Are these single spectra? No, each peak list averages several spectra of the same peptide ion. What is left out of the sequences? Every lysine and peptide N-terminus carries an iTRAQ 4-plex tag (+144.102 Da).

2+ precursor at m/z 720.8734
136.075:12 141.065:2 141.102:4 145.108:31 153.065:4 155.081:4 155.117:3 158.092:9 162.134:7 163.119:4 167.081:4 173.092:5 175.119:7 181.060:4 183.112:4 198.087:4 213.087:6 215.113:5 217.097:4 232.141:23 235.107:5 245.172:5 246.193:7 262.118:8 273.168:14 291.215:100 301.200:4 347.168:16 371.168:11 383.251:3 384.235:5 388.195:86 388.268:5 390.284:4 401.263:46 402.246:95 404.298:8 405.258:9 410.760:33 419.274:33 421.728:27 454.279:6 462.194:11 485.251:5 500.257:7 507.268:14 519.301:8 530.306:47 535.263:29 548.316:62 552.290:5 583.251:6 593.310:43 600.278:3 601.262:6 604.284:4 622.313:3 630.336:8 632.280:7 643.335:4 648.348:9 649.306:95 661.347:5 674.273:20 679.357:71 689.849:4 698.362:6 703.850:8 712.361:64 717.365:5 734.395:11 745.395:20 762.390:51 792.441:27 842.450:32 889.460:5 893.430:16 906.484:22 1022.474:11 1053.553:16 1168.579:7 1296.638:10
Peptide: QDFNLMEQK 99%
Mods: only the fixed ones | Cleavages seen: 8 of 8 | Residues the ladder does not order: none
What each peak is: y1 291.215, y2 419.274, y3 548.316, y4 679.357, y5 792.441, y6 906.484, y7 1053.553, y8 1168.579, b1 273.168, b2 388.195, b3 535.263, b4 649.306, b5 762.390, b6 893.430, b7 1022.474, y2-H2O 401.263, y2-NH3 402.246, y3-H2O 530.306, y4-H2O 661.347, y6-NH3 889.460, b2-NH3 371.168, b4-NH3 632.280, a1 245.172, a3 507.268, a5 734.395, prec-NH3^2+ 712.361, internal FN 262.118, intact tag 145.108

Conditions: The sample was taken from Plasmodium falciparum. Fragment ions were generated by HCD.